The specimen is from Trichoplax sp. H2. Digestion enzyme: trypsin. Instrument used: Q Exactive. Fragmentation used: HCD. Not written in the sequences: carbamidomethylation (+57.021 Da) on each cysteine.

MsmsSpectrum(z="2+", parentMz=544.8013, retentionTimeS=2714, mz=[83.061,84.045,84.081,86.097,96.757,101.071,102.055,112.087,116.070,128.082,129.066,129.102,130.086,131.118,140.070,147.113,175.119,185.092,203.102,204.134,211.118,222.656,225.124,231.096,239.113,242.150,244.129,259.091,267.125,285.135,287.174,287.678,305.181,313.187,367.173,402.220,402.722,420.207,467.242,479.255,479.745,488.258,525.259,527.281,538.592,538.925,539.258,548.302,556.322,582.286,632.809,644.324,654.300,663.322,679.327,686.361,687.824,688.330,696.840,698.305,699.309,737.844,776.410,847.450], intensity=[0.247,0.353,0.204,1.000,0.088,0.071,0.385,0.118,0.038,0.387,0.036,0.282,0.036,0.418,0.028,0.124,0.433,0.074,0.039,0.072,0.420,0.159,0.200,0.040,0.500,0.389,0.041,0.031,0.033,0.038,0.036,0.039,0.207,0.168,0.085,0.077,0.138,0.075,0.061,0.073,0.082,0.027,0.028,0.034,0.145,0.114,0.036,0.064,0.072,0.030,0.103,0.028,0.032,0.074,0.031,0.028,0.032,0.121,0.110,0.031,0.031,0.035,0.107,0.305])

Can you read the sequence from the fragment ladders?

Neutral precursor mass: 1087.588 Da, from m/z 544.8013 at charge 2+.

For the y series, read from the C-terminus and start from water plus a proton (19.018):
y1 147.113: +128.095 = K
y2 204.134: +57.021 = G
y3 305.181: +101.047 = T
y4 420.207: +115.026 = D
y5 548.302: +128.095 = K
y7 776.410: +228.108 = tentatively D + L/I, or E + V, or M + P, order unknown
y8 847.450: +71.040 = A
Remainder from the last y ion to MH+: 241.15 = tentatively L/I + Q, order unknown

b-ion ladder, read starting at the N-terminus, from a single proton (1.007):
b2 242.150: +241.143 = tentatively L/I + Q, order unknown
b3 313.187: +71.037 = A

So far the sequence reads (241.143 Da)A(228.108 Da)KDTGK, with masses in place of the unread parts.

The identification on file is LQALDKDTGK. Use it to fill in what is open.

241.143 Da is LQ, whose residues add up to 241.143.
228.108 Da is LD, whose residues add up to 228.111.
Peptide mass: 1087.587 Da (calculated).

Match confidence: near certain
Peak annotations:
Imm-Q-NH3 84.045
Imm-K-NH3 84.081
Imm-L/I 86.097
Imm-Q 101.071
y(1)-H2O 129.102
y(1)-NH3 130.086
y(1) 147.113
y(2) 204.134
b(2)-NH3 225.124
b(2) 242.150
y(3)-H2O 287.174
y(3) 305.181
b(3) 313.187
y(4) 420.207
y(9)-H2O 2+ 479.255
y(9)-NH3 2+ 479.745
y(9) 2+ 488.258
y(5) 548.302
y(7) 776.410
y(8) 847.450